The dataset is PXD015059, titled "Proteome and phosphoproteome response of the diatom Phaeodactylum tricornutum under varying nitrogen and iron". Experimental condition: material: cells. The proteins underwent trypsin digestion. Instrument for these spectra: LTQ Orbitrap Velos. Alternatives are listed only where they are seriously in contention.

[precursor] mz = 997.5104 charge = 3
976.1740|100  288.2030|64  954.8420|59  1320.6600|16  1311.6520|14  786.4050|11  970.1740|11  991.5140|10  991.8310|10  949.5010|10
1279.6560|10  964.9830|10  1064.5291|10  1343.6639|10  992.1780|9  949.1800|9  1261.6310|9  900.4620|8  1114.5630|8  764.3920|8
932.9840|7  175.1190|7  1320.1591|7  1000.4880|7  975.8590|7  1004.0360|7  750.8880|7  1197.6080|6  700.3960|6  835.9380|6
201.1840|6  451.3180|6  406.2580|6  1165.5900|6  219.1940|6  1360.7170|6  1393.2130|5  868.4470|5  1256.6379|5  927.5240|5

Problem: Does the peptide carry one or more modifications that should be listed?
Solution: Yes. Mods: an iTRAQ 8-plex tag on the N-terminus, oxidation on M3 and oxidation on M19.

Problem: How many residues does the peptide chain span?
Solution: A total of 23 residues.

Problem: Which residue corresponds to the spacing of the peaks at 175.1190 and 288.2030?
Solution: Gap of 113.0840 observed, consistent with residue mass 113.0841 for leucine or isoleucine (L/I).

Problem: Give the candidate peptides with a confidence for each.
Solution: (+304.21)-TTM(+15.99)ESDRFIVAVEEAQVTM(+15.99)IDLR (confidence 99%)

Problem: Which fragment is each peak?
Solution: y(1)+ 175.1190, y(2)+ 288.2030, b(1)+ 406.2580, y(6)-CH4SO+ 700.3960, b(10)++ 750.8880, y(6)+ 764.3920, b(11)++ 786.4050, b(12)++ 835.9380, b(13)++ 900.4620, y(8)-CH4SO+ 927.5240, b(14)++ 964.9830, precursor-CH4SO+++ 976.1740, y(8)+ 991.5140, precursor-NH3+++ 991.8310, b(16)++ 1064.5291, y(11)+ 1320.6600

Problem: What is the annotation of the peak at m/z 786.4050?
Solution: The peak at m/z 786.4050 is b(11)++: the first 11 residues (TTMESDRFIVA), charge 2+.

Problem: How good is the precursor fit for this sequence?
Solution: Theory gives m/z 997.5087; the error is then +1.7 ppm.

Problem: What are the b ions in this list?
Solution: b1, b10, b11, b12, b13, b14 and b16.